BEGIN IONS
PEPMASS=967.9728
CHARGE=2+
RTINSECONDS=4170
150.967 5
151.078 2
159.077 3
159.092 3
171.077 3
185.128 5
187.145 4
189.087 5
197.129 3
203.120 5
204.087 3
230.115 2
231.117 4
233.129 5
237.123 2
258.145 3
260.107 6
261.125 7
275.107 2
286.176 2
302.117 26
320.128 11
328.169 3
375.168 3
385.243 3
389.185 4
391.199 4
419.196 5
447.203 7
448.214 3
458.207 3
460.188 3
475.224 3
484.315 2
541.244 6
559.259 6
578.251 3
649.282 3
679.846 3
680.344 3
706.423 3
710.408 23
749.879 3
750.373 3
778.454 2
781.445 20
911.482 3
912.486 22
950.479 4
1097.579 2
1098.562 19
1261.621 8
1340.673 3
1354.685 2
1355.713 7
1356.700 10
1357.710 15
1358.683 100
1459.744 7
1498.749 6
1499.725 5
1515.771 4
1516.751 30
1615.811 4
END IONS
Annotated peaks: 159.08 is internal-GT, 159.09 is Imm-W, 171.08 is b2-H2O+, 185.13 is y1+, 189.09 is b2+, 203.12 is internal-MV-CO, 231.12 is internal-MV, 233.13 is internal-PY-CO, 258.15 is internal-VGT, 261.13 is internal-PY, 286.18 is y2+, 302.12 is b3-H2O+, 320.13 is b3+, 385.24 is y3+, 389.19 is internal-TMVG, 391.20 is a4+, 419.20 is b4+, 447.20 is internal-PYW, 458.21 is b5-H2O+, 484.32 is y4+, 559.26 is b6-H2O+, 649.28 is internal-PYWMA, 679.85 is y11++, 680.34 is y11++ M+1, 710.41 is y6+, 749.88 is y13-H2O++, 750.37 is y13-NH3++, 781.45 is y7+, 912.49 is y8+, 1098.56 is y9+, 1261.62 is y10+, 1340.67 is y11-H2O+, 1358.68 is y11+, 1498.75 is y13-H2O+, 1499.73 is y13-NH3+, 1516.75 is y13+, 1615.81 is y14+
Interpretation: STMVGTPYWMAPEVVTR[Label:13C(6)15N(4)] [near certain, 99%]
PTMs: a heavy SILAC label on R17
Elemental formula: C80[13C]6H133N17[15N]4O25S2
Theoretical neutral mass: 1933.9306 Da
Precursor neutral mass: 1933.931 Da
Residues the ladder does not order: S1-T2, G5-T6, P12-E13

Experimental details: The sample originates from Homo sapiens. Experimental condition: strain: HAP1; material: cells; dose: 5 µM; time: 4 hours; extract: diGly (ubiquitin remnant) peptide enrichment. The proteins underwent trypsin digestion. Mass spectrometer: Q Exactive Plus. Fragmentation method: HCD.